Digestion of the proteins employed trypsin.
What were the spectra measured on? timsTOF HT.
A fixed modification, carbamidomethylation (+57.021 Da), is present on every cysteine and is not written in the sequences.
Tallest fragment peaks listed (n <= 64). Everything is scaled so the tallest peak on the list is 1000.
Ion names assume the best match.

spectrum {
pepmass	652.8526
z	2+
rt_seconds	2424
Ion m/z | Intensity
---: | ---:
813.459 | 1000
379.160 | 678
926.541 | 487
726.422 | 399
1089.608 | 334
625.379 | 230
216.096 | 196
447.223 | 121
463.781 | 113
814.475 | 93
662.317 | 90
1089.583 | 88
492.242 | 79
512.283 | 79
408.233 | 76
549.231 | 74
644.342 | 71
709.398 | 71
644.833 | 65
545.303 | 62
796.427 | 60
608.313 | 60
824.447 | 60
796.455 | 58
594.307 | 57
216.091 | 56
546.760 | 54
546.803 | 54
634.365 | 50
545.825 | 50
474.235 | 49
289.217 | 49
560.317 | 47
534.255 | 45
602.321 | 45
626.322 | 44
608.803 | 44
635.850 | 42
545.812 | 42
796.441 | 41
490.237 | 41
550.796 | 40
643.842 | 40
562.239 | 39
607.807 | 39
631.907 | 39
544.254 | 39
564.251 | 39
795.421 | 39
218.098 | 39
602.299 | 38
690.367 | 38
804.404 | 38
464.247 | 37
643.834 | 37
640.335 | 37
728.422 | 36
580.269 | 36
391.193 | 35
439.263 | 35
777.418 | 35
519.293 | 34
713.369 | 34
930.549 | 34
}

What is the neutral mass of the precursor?
The expression (m/z − 1.00728) × 2 evaluates to 1303.691 Da.

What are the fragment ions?
216.096 [b2]; 379.160 [b3]; 391.193 [int(NYI)]; 408.233 [y3-17]; 463.781 [y8(2+)]; 464.247 [a4]; 474.235 [b4-18]; 492.242 [b4]; 545.303 [y9(2+)]; 602.321 [y10(2+)]; 625.379 [y5]; 643.842 [p-18(2+)]; 644.342 [p-17(2+)]; 662.317 [b6-18]; 709.398 [y6-17]; 726.422 [y6]; 796.427 [y7-17]; 813.459 [y7]; 926.541 [y8]; 1089.608 [y9]

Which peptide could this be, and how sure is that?
* TNYISTLSHLR 99%

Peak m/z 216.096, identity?
Identity of m/z 216.096: b2 - the first 2 residues (TN), charge 1+.

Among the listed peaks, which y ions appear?
y5, y6, y7, y8, y9 and y10.

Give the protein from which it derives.
DNA-directed RNA polymerase subunit beta (NEF87_002137, A0ABY6HSL7), residues 439 to 449.

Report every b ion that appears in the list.
b2, b3 and b4.